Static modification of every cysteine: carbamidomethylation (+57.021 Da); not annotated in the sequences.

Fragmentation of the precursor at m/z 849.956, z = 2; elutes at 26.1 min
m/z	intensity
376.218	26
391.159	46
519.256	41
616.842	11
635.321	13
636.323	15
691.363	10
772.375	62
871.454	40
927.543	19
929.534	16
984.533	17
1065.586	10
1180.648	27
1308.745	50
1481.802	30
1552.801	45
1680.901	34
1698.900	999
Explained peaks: 376.218 (y(3)) | 635.321 (y(5)) | 772.375 (y(6)) | 871.454 (y(7)) | 984.533 (y(8)) | 1180.648 (y(10)) | 1308.745 (y(11)) | 391.159 (b(4)) | 519.256 (b(5)) | 927.543 (b(9)) | 1552.801 (b(14)) | 1065.586 (y(9)-H2O) | 1698.900 (parent)
Best candidate: AFGDKPVLVHCVTQK, probability 0.99
Modified residues: only the fixed ones
Share of listed intensity explained: 92%
Backbone bonds with an ion: 8 of 14
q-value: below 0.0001

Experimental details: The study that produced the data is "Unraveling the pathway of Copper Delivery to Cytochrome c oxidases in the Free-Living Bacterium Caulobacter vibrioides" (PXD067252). The analysed material came from Caulobacter vibrioides NA1000. Sample conditions: strain: NA1000; material: whole cells. The peptides come from proteins digested with trypsin. Instrument: timsTOF Pro.